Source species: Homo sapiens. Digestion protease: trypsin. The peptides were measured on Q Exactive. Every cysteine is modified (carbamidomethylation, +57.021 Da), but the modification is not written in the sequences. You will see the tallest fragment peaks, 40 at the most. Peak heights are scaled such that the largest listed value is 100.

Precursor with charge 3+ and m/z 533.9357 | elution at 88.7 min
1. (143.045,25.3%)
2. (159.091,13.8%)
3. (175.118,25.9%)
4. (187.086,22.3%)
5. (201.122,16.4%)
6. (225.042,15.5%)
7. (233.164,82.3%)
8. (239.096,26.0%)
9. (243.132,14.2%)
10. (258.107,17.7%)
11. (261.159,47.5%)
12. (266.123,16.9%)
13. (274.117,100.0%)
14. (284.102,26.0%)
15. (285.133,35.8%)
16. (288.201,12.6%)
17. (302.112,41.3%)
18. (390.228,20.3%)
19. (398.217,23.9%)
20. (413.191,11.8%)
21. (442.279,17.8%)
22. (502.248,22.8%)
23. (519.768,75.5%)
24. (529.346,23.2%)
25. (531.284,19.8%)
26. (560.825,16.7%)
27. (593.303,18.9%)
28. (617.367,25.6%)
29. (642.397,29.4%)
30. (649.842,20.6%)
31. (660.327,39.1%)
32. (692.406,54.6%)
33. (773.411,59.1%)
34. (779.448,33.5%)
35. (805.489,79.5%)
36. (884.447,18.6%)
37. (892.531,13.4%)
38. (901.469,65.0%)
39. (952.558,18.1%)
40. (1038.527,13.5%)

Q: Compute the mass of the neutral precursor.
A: 1598.785 Da, i.e. (m/z − 1.00728) × 3.

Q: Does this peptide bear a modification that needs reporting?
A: Modifications to report: none.

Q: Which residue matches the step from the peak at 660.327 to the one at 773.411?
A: Observed difference: 113.084. Matching residue: leucine or isoleucine (L/I). Residue mass: 113.084.

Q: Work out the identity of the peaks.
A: y1 +R = 175.118, y2 +L = 288.201, y4 +EN = 531.284, y5 +E = 660.327, y6 +I = 773.411, y7 +Q = 901.469, y8 +H = 1038.527, y8 2+ = 519.768, y9 2+ +F = 593.303, y10 2+ +L = 649.842, b2 +DW = 302.112, y7-NH3 = 884.447, b2-H2O = 284.102, a2 = 274.117, internal-LF-CO = 233.164, internal-IE = 243.132, internal-LF = 261.159, internal-HQ = 266.123, internal-FH = 285.133, internal-LFH = 398.217, internal-FHQ = 413.191, imm. W = 159.091

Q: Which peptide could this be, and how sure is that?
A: DWLFHQIEENLR
Assignment confidence: 99%
Also possible: none found

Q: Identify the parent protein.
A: Protein TANC1 (TANC1, Q9C0D5), residues 389 to 400.

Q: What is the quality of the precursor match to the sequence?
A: m/z (calc) = 533.9353; error = +0.7 ppm.